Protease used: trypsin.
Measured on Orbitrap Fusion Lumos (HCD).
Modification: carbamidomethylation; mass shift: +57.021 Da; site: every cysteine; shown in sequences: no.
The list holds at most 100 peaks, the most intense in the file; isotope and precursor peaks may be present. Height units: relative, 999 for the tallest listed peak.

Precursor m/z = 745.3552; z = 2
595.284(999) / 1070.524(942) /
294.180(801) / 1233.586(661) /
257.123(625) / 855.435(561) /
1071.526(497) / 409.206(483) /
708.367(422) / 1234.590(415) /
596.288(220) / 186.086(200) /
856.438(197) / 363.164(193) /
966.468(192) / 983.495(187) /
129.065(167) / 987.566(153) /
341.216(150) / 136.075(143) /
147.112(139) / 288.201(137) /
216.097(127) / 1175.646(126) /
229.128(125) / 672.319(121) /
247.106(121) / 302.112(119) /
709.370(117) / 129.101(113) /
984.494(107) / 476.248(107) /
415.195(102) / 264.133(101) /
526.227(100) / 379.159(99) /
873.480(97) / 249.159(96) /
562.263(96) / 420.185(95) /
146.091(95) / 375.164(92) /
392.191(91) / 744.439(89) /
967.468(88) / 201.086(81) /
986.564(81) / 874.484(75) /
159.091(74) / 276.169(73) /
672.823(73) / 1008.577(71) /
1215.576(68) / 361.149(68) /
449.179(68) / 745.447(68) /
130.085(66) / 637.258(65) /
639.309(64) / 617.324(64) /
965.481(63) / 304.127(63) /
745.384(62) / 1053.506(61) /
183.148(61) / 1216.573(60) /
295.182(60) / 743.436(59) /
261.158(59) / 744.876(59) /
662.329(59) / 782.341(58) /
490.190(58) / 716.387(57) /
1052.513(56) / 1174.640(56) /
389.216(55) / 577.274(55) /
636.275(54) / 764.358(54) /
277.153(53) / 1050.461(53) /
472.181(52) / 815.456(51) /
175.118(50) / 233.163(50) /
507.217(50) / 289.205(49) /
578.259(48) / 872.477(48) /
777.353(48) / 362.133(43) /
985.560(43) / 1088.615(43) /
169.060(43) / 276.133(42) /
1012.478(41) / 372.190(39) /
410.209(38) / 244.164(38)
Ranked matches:
1. AGQYSQFIWDFK 0.99
Modifications: none
Monoisotopic mass: 1488.7038 Da
Stretches of unproven order: A1-G2
Ions assigned: 129.065 -> b2 | 129.101 -> y1-H2O | 130.085 -> y1-NH3 | 136.075 -> immonium Y | 147.112 -> y1 | 159.091 -> immonium W | 186.086 -> internal-GQ | 216.097 -> internal-SQ | 229.128 -> a3 | 233.163 -> internal-FI-CO | 257.123 -> b3 | 261.158 -> internal-FI | 276.133 -> internal-QF | 276.169 -> y2-H2O | 277.153 -> y2-NH3 | 294.180 -> y2 | 295.182 -> y2 13C | 302.112 -> internal-WD | 361.149 -> internal-QYS-H2O | 363.164 -> internal-SQF | 379.159 -> internal-QYS | 389.216 -> internal-QFI | 392.191 -> a4 | 409.206 -> y3 | 410.209 -> y3 13C | 415.195 -> internal-IWD | 420.185 -> b4 | 449.179 -> internal-WDF | 476.248 -> internal-SQFI | 490.190 -> b5-NH3 | 507.217 -> b5 | 526.227 -> internal-YSQF | 562.263 -> internal-FIWD | 577.274 -> y4-H2O | 578.259 -> y4-NH3 | 595.284 -> y4 | 596.288 -> y4 13C | 672.319 -> y10-H2O^2 | 672.823 -> y10-H2O^2 13C | 708.367 -> y5 | 709.370 -> y5 13C | 782.341 -> b7 | 855.435 -> y6 | 856.438 -> y6 13C | 965.481 -> y7-H2O | 966.468 -> y7-NH3 | 967.468 -> y7-NH3 13C | 983.495 -> y7 | 984.494 -> y7 13C | 1052.513 -> y8-H2O | 1053.506 -> y8-NH3 | 1070.524 -> y8 | 1071.526 -> y8 13C | 1215.576 -> y9-H2O | 1216.573 -> y9-H2O 13C | 1233.586 -> y9 | 1234.590 -> y9 13C